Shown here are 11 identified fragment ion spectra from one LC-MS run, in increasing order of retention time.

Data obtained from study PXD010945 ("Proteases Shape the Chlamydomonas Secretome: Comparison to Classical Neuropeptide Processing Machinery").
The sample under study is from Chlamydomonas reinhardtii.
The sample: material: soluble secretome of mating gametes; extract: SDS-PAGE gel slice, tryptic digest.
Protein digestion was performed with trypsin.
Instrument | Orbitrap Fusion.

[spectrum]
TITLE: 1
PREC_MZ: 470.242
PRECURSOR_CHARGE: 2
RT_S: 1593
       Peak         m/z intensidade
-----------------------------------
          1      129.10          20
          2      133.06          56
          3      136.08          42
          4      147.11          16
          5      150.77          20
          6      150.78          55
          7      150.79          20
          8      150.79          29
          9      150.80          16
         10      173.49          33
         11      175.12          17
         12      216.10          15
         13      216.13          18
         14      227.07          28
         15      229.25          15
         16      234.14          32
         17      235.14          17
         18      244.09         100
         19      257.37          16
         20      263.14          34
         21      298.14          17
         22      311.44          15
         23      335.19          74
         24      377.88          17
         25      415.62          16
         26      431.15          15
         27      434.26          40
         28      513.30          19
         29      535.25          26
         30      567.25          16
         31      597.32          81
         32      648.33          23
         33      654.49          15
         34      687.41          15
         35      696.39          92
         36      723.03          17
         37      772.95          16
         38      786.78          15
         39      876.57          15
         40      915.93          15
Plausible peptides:
  DQVYVTSK	firm
Chemical formula: C41H66N10O15; Theoretical neutral mass: 938.4709 Da; Intensity explained: 53%; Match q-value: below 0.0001; Precursor neutral mass: 938.469 Da
Peak labels:
147.11  y1 +K
234.14  y2 +S
335.19  y3 +T
434.26  y4 +V
597.32  y5 +Y
696.39  y6 +V
244.09  b2 +DQ
129.10  y1-H2O
216.13  y2-H2O
227.07  b2-NH3
216.10  a2
235.14  internal-VY-CO
263.14  internal-VY
136.08  imm(Y)

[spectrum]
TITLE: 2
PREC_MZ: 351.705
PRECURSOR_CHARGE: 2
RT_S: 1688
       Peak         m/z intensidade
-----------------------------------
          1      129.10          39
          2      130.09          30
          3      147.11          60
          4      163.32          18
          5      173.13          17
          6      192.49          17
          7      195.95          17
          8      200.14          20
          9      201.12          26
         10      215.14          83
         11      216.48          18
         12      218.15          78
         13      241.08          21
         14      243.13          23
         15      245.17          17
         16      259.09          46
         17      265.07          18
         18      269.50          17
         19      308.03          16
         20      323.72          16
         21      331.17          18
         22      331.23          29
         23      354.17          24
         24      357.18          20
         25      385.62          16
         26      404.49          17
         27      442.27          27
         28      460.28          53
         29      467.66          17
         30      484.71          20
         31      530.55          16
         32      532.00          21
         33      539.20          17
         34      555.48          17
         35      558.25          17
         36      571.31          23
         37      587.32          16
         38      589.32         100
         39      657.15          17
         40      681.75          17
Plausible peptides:
  LESLVAA	good
Chemical formula: C31H55N7O11; Theoretical neutral mass: 701.3960 Da; Intensity explained: 28%; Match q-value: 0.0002; Precursor neutral mass: 701.395 Da
Peak labels:
460.28  y5
589.32  y6 +E
243.13  b2 +LE
442.27  y5-H2O
571.31  y6-H2O
215.14  a2

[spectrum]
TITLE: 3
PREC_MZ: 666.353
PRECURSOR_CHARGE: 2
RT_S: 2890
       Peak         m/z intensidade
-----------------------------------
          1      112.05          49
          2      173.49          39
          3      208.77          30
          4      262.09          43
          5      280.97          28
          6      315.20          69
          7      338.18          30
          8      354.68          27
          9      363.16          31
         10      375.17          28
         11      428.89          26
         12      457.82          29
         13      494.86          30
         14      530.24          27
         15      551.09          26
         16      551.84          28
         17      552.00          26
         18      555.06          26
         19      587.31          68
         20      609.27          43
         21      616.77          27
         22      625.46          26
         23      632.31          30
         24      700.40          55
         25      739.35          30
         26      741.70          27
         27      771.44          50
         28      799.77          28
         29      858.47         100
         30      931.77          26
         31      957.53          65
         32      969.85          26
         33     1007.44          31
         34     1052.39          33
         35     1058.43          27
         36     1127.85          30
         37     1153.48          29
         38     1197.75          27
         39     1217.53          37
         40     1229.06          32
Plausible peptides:
  LGGM[Oxidation]VSALGSQPAK	good
Chemical formula: C56H98N16O19S; Theoretical neutral mass: 1330.6915 Da; Intensity explained: 35%; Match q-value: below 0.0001; Precursor neutral mass: 1330.691 Da
Peak labels:
315.20  y3 +PAK
587.31  y6 +GSQ
700.40  y7 +L
771.44  y8 +A
858.47  y9 +S
957.53  y10 +V
375.17  b4
632.31  b7 +VSA
262.09  internal-GGM[Oxidation]

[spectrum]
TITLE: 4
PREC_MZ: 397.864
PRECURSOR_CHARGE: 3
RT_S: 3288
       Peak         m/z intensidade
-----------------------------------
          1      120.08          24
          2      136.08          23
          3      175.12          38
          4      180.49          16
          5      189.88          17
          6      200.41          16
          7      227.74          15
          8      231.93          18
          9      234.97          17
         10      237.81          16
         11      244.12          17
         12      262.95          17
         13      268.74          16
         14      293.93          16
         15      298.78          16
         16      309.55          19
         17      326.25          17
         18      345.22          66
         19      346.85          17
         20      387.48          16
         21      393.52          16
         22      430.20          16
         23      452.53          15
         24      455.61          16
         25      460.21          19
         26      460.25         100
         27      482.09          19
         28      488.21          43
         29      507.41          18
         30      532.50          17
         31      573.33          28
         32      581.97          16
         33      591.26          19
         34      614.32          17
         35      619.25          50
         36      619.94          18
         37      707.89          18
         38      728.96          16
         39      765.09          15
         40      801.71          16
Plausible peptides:
  DRESMLDAVR	firm
Chemical formula: C47H82N16O18S; Theoretical neutral mass: 1190.5714 Da; Intensity explained: 40%; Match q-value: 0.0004; Precursor neutral mass: 1190.570 Da
Peak labels:
175.12  y1 +R
345.22  y3 +AV
460.25  y4 +D
573.33  y5 +L
488.21  b4
619.25  b5 +M
460.21  a4
591.26  a5

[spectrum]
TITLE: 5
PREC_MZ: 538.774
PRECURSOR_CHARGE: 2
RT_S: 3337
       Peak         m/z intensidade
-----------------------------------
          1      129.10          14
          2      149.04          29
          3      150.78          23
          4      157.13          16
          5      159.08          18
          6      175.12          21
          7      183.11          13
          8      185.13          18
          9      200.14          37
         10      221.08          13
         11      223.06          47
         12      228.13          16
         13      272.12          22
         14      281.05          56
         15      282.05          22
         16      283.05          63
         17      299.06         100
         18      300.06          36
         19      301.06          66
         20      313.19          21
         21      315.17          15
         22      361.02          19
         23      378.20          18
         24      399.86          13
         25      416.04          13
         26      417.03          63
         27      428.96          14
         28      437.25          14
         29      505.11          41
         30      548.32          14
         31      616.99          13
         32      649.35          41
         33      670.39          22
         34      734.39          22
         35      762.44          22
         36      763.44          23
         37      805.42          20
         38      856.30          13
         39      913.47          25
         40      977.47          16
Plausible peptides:
  VGDAGELLM[Oxidation]R	good
Chemical formula: C44H77N13O16S; Theoretical neutral mass: 1075.5332 Da; Intensity explained: 16%; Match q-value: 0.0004; Precursor neutral mass: 1075.533 Da
Peak labels:
175.12  y1 +R
548.32  y4 +LLM[Oxidation]
734.39  y6 +GE
805.42  y7 +A
977.47  y9 +GD
272.12  b3 +VGD
670.39  y6-CH4SO
913.47  y9-CH4SO
129.10  a2

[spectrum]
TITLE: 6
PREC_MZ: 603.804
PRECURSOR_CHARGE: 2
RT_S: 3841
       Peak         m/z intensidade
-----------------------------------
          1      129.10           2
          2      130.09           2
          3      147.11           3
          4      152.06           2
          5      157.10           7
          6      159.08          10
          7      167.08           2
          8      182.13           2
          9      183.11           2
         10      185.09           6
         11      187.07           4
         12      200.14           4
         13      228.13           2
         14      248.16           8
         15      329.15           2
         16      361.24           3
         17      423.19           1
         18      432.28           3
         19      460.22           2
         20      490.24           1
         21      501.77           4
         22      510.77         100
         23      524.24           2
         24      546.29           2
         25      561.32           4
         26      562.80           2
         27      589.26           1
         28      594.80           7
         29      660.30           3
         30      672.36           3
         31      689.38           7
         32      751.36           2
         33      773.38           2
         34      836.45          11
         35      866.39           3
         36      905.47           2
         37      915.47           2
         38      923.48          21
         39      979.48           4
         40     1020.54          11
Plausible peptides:
  DAPSFQEAITK	firm
Chemical formula: C53H83N13O19; Theoretical neutral mass: 1205.5928 Da; Intensity explained: 88%; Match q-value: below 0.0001; Precursor neutral mass: 1205.593 Da
Peak labels:
147.11  y1 +K
248.16  y2 +T
361.24  y3 +I
432.28  y4 +A
561.32  y5 +E
689.38  y6 +Q
836.45  y7 +F
923.48  y8 +S
1020.54  y9 +P
510.77  y9 2+
546.29  y10 2+ +A
187.07  b2 +DA
129.10  y1-H2O
130.09  y1-NH3
672.36  y6-NH3
905.47  y8-H2O
501.77  y9-H2O 2+
159.08  a2
594.80  precursor-H2O 2+
157.10  internal-PS-CO
167.08  internal-PS-H2O
185.09  internal-PS
329.15  internal-QEA
460.22  internal-PSFQ
589.26  internal-PSFQE
660.30  internal-PSFQEA

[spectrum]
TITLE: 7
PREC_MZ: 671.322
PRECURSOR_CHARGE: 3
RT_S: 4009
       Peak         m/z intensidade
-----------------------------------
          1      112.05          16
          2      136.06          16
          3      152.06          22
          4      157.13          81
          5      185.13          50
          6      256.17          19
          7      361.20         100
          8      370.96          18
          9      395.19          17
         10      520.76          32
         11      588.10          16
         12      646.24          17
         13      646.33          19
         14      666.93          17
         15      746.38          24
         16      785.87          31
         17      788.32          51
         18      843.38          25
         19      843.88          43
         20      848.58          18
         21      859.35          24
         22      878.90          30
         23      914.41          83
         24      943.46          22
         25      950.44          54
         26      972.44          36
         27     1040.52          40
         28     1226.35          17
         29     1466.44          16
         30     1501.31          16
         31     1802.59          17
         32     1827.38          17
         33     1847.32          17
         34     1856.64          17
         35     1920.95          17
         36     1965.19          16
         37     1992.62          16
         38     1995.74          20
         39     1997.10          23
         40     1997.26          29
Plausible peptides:
  LAAADSDRGDPPEAVADWR	good
Chemical formula: C85H130N26O31; Theoretical neutral mass: 2010.9395 Da; Intensity explained: 54%; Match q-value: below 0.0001; Precursor neutral mass: 2010.944 Da
Peak labels:
361.20  y2 +WR
646.33  y5 +VAD
943.46  y8 +PEA
1040.52  y9 +P
520.76  y9 2+
785.87  y14 2+
843.38  y15 2+ +D
878.90  y16 2+ +A
914.41  y17 2+ +A
185.13  b2 +LA
256.17  b3 +A
972.44  b10
157.13  a2
395.19  internal-PPEA
843.88  y15 2+ iso1

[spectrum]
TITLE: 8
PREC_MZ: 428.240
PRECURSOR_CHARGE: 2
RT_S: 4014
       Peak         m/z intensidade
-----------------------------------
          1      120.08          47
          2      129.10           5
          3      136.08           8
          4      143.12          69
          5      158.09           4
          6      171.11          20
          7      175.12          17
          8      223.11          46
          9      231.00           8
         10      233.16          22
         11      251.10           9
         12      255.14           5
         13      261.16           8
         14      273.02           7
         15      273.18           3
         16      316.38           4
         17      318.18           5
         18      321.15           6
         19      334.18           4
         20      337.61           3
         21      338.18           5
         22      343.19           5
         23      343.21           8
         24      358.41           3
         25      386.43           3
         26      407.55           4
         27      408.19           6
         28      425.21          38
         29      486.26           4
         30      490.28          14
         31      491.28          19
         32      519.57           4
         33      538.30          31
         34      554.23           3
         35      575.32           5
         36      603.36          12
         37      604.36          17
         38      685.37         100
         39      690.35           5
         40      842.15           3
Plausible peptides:
  AVFLSYR	firm
Chemical formula: C41H62N10O10; Theoretical neutral mass: 854.4650 Da; Intensity explained: 76%; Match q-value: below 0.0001; Precursor neutral mass: 854.465 Da
Peak labels:
175.12  y1 +R
338.18  y2 +Y
425.21  y3 +S
538.30  y4 +L
685.37  y5 +F
343.19  y5 2+
171.11  b2 +AV
318.18  b3 +F
158.09  y1-NH3
321.15  y2-NH3
408.19  y3-NH3
334.18  y5-H2O 2+
143.12  a2
223.11  internal-SY-CO
233.16  internal-FL-CO
251.10  internal-SY
261.16  internal-FL
120.08  imm(F)
136.08  imm(Y)

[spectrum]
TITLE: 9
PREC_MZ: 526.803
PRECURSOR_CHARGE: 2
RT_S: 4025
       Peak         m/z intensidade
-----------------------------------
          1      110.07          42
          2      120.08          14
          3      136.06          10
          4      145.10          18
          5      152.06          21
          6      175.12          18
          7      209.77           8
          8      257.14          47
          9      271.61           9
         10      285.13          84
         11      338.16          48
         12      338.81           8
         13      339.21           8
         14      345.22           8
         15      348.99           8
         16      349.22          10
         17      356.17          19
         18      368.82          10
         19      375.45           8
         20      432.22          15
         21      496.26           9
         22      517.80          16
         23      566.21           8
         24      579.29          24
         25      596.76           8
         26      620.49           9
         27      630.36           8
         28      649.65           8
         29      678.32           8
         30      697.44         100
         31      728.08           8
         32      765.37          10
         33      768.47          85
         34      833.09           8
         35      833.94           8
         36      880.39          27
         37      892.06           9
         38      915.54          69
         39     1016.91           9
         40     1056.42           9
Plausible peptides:
  HFAPGLAALR	good
Chemical formula: C49H77N15O11; Theoretical neutral mass: 1051.5927 Da; Intensity explained: 65%; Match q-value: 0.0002; Precursor neutral mass: 1051.591 Da
Peak labels:
175.12  y1 +R
697.44  y7
349.22  y7 2+
768.47  y8 +A
915.54  y9 +F
285.13  b2 +HF
356.17  b3 +A
338.16  b3-H2O
257.14  a2
517.80  precursor-H2O 2+
110.07  imm(H)
120.08  imm(F)

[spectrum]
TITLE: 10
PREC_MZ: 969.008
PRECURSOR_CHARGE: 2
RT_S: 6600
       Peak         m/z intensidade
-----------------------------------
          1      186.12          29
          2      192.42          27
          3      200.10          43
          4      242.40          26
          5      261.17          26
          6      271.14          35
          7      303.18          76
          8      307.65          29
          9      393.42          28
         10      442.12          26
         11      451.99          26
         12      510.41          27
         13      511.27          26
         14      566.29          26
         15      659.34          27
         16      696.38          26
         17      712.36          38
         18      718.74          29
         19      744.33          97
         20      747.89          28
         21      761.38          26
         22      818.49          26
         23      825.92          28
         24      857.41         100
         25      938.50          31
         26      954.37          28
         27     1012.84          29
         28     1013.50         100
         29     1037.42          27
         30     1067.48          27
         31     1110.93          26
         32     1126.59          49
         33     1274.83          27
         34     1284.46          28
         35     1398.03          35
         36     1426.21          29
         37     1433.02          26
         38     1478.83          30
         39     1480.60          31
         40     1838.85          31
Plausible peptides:
  AQALAEQVLGVLGGPDDQR	good
Chemical formula: C82H137N25O29; Theoretical neutral mass: 1936.0014 Da; Intensity explained: 39%; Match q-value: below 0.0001; Precursor neutral mass: 1936.001 Da
Peak labels:
303.18  y2 +QR
744.33  y7
857.41  y8 +L
1013.50  y10 +GV
1126.59  y11 +L
200.10  b2 +AQ
271.14  b3 +A
712.36  b7
566.29  b6-H2O

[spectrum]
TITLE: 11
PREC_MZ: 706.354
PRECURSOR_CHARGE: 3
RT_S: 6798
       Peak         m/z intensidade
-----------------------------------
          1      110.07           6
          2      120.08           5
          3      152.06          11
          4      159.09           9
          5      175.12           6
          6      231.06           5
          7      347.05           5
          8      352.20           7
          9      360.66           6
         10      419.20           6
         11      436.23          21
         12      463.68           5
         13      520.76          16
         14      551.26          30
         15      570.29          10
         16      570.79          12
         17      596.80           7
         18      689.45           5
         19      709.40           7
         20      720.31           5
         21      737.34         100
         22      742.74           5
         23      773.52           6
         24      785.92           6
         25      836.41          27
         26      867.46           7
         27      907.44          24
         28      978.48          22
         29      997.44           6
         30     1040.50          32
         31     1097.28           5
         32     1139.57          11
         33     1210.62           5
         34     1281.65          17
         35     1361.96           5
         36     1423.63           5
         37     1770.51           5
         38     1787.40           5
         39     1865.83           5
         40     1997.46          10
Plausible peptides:
  TIHPLFTDDVAAVWDFNR	firm
Chemical formula: C98H141N25O28; Theoretical neutral mass: 2116.0378 Da; Intensity explained: 79%; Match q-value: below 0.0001; Precursor neutral mass: 2116.040 Da
Peak labels:
175.12  y1 +R
436.23  y3 +FN
551.26  y4 +D
737.34  y5 +W
836.41  y6 +V
907.44  y7 +A
978.48  y8 +A
352.20  b3 +TIH
709.40  b6 +PLF
1040.50  b9 +TDD
520.76  b9 2+
1139.57  b10 +V
570.29  b10 2+
1210.62  b11 +A
1281.65  b12 +A
419.20  y3-NH3
720.31  y5-NH3
360.66  y5-NH3 2+
231.06  internal-DD
110.07  imm(H)
120.08  imm(F)
159.09  imm(W)
570.79  b10 2+ iso1